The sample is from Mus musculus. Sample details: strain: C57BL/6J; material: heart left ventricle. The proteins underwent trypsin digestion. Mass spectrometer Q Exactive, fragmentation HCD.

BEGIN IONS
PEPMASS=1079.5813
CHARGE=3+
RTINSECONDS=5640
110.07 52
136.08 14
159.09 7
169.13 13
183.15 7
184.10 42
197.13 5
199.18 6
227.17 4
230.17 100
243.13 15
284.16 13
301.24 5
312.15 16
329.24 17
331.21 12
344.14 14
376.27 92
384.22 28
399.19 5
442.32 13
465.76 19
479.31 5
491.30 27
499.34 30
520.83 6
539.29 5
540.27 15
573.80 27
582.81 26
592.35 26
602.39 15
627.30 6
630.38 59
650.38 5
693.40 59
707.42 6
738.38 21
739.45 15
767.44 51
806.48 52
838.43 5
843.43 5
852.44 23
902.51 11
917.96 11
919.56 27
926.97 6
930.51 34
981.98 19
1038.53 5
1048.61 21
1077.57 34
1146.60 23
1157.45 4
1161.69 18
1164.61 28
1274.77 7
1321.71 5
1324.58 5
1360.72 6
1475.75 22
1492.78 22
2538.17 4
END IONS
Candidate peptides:
1. (tmt)-VIGMHYFSPVDK(succ)MQLLEIITTDK(tmt) - high, 90%
Modifications: a TMT 6/10/11-plex tag on the N-terminus, succinylation on K12 and a TMT 6/10/11-plex tag on K23
Measured neutral mass: 3235.722 Da
Peak labels: {"110.07": "immonium H", "136.08": "immonium Y", "169.13": "int. PV-CO", "197.13": "int. PV", "199.18": "int. LL-CO", "227.17": "int. LL", "230.17": "whole tag", "243.13": "int. LE", "284.16": "int. SPV", "301.24": "a1", "312.15": "int. PVD", "329.24": "b1", "344.14": "int. DK(succ)", "376.27": "y1", "384.22": "b5++", "399.19": "int. SPVD", "442.32": "b2", "465.76": "b6++", "491.30": "y2", "499.34": "b3", "539.29": "b7++", "540.27": "int. PVDK(succ)", "573.80": "b8-H2O++", "582.81": "b8++", "592.35": "y3", "602.39": "a4", "630.38": "b4", "693.40": "y4", "738.38": "b11++", "739.45": "a5", "767.44": "b5", "806.48": "y5", "843.43": "b12-H2O++", "852.44": "b12++", "902.51": "a6", "917.96": "b13++", "919.56": "y6", "930.51": "b6", "981.98": "b14++", "1038.53": "b15++", "1048.61": "y7", "1077.57": "b7", "1146.60": "b8-H2O", "1161.69": "y8", "1164.61": "b8", "1274.77": "y9", "1360.72": "b10", "1475.75": "b11"}